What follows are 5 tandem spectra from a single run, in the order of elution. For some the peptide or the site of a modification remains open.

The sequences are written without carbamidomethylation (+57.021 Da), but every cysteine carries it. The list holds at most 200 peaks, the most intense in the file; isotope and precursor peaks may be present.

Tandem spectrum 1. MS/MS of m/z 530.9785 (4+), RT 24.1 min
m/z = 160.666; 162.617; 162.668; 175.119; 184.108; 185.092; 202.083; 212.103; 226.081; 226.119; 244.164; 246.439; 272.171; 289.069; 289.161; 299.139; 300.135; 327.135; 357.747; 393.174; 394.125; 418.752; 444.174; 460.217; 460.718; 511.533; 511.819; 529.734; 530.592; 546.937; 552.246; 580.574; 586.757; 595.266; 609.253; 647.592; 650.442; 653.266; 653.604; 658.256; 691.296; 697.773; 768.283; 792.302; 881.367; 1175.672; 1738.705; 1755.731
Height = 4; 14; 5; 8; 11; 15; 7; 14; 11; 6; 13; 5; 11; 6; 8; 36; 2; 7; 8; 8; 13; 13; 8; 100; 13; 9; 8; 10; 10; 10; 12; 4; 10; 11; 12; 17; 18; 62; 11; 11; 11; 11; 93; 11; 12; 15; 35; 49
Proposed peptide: no peptide assigned

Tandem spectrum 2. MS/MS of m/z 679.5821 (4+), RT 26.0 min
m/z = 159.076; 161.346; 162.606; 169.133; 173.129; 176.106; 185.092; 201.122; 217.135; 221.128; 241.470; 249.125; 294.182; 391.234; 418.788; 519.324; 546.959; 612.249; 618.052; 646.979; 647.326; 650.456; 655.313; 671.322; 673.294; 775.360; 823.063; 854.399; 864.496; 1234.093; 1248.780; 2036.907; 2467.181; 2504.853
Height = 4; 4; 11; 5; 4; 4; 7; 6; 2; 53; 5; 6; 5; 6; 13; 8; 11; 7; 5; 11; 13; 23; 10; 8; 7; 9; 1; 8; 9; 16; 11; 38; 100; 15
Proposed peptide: TFPSSEELTQHQSTHNKEDKPFK, low, 60% / none of these, low, 40%
Annotation:
  294.182 y2
  391.234 y3
  519.324 y4
  2467.181 y21
  1234.093 y21^2
  823.063 y21^3
  249.125 b2
  221.128 a2
  185.092 int. PS

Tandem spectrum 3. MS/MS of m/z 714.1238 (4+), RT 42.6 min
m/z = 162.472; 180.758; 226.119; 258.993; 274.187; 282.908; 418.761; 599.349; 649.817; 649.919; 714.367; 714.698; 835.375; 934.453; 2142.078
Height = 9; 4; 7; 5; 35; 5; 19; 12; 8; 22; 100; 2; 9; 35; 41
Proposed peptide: none found

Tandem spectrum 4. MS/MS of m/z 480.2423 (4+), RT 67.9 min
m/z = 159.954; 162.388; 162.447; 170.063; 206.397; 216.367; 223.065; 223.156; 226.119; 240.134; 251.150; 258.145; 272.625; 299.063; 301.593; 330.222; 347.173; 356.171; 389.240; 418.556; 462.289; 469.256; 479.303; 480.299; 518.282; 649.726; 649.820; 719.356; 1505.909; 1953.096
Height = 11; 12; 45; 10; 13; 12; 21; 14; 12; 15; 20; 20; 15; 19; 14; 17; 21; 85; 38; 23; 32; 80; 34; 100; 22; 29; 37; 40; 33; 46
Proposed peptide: unidentified

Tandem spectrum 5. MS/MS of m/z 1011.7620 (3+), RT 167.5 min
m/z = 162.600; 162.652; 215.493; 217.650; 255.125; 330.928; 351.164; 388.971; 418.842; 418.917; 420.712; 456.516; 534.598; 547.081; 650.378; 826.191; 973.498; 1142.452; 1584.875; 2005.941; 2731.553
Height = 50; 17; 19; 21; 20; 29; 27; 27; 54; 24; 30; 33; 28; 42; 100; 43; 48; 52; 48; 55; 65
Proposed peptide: unknown

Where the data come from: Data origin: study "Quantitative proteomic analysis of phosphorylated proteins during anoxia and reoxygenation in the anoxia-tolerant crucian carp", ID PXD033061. The biological source of the sample is Carassius carassius. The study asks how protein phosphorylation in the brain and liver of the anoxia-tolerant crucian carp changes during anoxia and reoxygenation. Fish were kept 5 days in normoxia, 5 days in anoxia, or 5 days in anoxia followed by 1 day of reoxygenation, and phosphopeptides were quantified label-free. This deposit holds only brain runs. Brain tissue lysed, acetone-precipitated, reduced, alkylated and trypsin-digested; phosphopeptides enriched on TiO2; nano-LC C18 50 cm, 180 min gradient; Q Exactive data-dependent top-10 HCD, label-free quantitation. The sample: material: brain; extract: phosphopeptides (TiO2 enrichment). The proteins had been digested by trypsin. The peptides were measured on Q Exactive.